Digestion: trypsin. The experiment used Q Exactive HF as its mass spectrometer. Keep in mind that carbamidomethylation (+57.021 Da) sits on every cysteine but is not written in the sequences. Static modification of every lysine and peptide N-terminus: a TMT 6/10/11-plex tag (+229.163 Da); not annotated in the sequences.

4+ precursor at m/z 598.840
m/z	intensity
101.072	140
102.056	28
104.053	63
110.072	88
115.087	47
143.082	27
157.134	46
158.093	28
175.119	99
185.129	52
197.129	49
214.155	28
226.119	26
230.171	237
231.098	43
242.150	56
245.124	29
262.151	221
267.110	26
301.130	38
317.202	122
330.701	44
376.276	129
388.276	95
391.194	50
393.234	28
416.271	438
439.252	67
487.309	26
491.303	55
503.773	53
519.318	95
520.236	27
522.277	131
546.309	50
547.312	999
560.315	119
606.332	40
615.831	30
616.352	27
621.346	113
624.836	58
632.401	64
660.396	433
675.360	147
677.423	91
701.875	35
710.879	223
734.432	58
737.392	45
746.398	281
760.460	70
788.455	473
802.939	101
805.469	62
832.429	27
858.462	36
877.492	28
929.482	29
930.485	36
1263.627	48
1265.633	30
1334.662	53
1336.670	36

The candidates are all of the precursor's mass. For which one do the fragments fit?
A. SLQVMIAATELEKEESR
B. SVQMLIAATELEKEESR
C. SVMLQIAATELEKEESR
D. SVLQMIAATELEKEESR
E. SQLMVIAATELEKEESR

C

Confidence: almost certain, 99%
Explained peaks:
m/z 101.072: imm(Q)
m/z 102.056: imm(E)
m/z 104.053: imm(M)
m/z 115.087: int. AA-CO
m/z 143.082: int. AA
m/z 157.134: int. IA-CO
m/z 158.093: y1-NH3
m/z 175.119: y1
m/z 185.129: int. IA
m/z 214.155: int. LQ-CO
m/z 230.171: cleaved tag
m/z 231.098: int. TE
m/z 242.150: int. LQ
m/z 245.124: y2-NH3
m/z 262.151: y2
m/z 317.202: b1
m/z 388.276: a2
m/z 391.194: y3
m/z 416.271: b2
m/z 439.252: y5++
m/z 487.309: int. EK
m/z 503.773: y6++
m/z 519.318: a3
m/z 520.236: y4
m/z 547.312: b3
m/z 560.315: y7++
m/z 615.831: y8-H2O++
m/z 616.352: int. EKE
m/z 624.836: y8++
m/z 632.401: a4
m/z 660.396: b4
m/z 675.360: y9++
m/z 701.875: y10-H2O++
m/z 710.879: y10++
m/z 737.392: y11-H2O++
m/z 746.398: y11++
m/z 760.460: a5
m/z 788.455: b5
m/z 802.939: y12++
m/z 858.462: y13-NH3++
m/z 877.492: y5